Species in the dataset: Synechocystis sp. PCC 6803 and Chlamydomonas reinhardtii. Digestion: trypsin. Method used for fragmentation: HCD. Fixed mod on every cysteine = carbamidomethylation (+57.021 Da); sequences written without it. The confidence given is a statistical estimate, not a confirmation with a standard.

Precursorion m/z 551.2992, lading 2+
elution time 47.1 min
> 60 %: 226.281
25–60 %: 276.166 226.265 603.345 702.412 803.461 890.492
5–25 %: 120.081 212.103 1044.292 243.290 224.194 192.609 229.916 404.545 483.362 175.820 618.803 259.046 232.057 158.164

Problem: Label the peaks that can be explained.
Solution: {"276.166": "y2 +TR", "603.345": "y5 +LVD", "702.412": "y6 +V", "803.461": "y7 +T", "890.492": "y8 +S", "212.103": "b3 +GGP"}

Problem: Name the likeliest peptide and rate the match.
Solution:
  GGPSTVLVDTR 99%